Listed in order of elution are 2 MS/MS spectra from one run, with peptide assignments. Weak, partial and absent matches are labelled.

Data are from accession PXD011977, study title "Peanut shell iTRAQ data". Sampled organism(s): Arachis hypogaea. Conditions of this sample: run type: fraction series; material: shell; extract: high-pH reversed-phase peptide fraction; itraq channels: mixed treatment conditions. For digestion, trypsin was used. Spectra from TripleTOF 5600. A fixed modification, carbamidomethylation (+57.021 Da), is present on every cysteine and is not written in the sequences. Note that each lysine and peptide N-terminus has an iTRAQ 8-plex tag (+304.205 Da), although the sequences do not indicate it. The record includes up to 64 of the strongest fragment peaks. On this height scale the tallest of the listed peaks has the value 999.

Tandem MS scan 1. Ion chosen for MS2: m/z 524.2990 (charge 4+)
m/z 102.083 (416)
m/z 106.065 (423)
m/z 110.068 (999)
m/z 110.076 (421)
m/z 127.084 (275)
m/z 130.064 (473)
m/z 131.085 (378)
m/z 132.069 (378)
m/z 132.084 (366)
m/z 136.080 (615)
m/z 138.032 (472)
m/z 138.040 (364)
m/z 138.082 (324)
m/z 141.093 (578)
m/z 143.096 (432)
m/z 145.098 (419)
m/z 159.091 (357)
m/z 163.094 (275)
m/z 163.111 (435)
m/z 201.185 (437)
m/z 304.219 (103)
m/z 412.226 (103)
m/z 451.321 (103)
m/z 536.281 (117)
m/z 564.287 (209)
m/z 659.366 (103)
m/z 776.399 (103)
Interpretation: none found

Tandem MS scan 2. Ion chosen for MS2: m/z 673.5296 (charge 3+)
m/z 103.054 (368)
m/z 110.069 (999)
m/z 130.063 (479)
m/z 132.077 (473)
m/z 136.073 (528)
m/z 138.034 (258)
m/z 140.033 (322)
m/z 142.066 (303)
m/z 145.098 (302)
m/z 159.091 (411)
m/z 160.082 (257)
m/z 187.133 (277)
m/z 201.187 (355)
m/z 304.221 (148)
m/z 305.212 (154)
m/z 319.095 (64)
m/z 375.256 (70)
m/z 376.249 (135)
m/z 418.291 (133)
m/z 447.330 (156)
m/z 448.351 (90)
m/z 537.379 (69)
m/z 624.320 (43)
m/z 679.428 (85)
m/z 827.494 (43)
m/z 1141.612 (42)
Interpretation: not identified